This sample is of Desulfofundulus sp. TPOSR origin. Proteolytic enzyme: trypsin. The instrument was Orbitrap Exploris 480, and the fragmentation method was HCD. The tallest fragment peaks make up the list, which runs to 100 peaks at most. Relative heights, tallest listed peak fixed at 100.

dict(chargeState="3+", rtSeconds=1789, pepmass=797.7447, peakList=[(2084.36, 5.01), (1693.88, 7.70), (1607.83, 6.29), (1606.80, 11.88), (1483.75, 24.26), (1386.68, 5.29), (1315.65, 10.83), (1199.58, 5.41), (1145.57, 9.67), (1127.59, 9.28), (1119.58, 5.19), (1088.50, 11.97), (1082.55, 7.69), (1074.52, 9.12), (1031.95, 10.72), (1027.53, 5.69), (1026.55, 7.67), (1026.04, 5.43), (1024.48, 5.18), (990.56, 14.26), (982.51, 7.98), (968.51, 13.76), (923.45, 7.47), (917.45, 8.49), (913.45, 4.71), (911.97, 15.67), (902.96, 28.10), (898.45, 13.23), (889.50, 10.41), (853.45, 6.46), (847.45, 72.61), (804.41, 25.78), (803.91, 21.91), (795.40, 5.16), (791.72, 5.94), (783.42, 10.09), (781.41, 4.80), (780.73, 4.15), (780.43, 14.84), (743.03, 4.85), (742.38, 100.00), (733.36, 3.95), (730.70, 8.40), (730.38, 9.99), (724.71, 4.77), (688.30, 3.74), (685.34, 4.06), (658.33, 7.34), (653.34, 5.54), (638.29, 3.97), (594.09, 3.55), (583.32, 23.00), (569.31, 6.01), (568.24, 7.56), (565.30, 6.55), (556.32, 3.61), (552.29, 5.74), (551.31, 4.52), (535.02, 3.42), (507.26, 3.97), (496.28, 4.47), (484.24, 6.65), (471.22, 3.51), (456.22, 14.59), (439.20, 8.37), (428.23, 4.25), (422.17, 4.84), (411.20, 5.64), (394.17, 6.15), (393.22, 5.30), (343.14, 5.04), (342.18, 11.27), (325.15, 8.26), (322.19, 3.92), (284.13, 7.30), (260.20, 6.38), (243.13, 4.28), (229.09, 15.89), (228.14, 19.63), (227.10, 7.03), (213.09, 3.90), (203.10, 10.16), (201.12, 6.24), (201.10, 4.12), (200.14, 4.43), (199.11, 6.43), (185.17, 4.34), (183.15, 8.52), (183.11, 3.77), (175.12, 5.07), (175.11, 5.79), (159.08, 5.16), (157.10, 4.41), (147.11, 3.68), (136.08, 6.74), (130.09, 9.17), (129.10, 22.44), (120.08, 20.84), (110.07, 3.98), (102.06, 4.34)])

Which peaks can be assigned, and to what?
175.12	y1
322.19	y2
393.22	y3
783.42	y6
898.45	y7
1026.55	y8
1127.59	y9
1315.65	y11
658.33	y11++
1386.68	y12
1483.75	y13
742.38	y13++
1693.88	y15
847.45	y15++
911.97	y16++
968.51	y17++
1082.55	y19++
228.14	b2
342.18	b3
456.22	b4
569.31	b5
795.40	b7
685.34	y12-NH3++
733.36	y13-H2O++
902.96	y16-H2O++
325.15	b3-NH3
439.20	b4-NH3
551.31	b5-H2O
552.29	b5-NH3
200.14	a2
199.11	int. EP-CO
227.10	int. EP
229.09	int. NN
243.13	int. LE
343.14	int. NNN
471.22	int. NNLE
102.06	Imm-E
120.08	Imm-F
136.08	Imm-Y

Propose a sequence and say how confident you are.
INNNLEPLPAGMTKDQYVAFR - 99%

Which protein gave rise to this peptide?
CO dehydrogenase maturation factor (SAMN02745219_00978, A0A1M6DN92, Desulfofundulus thermosubterraneus), residues 64 to 84.

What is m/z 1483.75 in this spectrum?
m/z: 1483.75 | Ion: y13 | Description: the last 13 residues (PAGMTKDQYVAFR), charge 1+

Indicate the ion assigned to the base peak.
m/z 742.38 is y13++: the last 13 residues (PAGMTKDQYVAFR), charge 2+.